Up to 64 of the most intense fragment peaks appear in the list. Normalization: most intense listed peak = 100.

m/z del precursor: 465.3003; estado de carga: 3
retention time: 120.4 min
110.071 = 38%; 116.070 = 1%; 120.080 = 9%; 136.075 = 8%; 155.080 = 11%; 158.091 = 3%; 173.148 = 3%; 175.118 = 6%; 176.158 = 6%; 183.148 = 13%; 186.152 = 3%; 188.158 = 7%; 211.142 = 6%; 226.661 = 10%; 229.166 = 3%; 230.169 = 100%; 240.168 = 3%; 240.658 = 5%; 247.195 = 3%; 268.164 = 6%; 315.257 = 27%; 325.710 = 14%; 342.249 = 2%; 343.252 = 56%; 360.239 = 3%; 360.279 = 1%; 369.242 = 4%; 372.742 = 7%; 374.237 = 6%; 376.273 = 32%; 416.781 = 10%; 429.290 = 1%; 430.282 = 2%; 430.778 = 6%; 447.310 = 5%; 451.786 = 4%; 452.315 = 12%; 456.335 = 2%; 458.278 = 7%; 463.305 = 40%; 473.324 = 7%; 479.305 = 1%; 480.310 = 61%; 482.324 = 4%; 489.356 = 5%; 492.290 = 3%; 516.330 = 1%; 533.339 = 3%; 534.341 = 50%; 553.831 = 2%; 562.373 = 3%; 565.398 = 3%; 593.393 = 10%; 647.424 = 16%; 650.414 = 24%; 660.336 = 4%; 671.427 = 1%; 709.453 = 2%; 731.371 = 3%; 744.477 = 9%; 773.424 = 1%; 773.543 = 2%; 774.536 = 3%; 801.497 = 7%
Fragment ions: y1 +K[TMT6plex] 376.273, y2 +S 463.305, y3 +A 534.341, y4 +L 647.424, y5 +P 744.477, y5^2 372.742, y6 +G 801.497, b1 +[TMT6plex]-L 343.252, b2 +H 480.310, b2^2 240.658, b3 +I 593.393, b4 +G 650.414, b4^2 325.710, b5^2 +P 374.237, b6^2 +L 430.778, y3-18 516.330, a1 315.257, a2 452.315, a3 565.398, int GP 155.080, int PL-28 183.148, int PL 211.142, int IGP 268.164, immonium H 110.071, intact tag 230.169
Top candidate: [TMT6plex]-LHIGPLASK[TMT6plex]
Certainty: 0.99
Modifications: a TMT 6/10/11-plex tag on the N-terminus and a TMT 6/10/11-plex tag on K9
Calculated mass: 1392.8859 Da
Measured neutral mass: 1392.879 Da

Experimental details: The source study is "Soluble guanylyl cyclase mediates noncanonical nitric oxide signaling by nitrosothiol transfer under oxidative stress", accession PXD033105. Organisms in this study: Mus musculus and Rattus norvegicus. Enzyme: trypsin. The instrument was Q Exactive HF.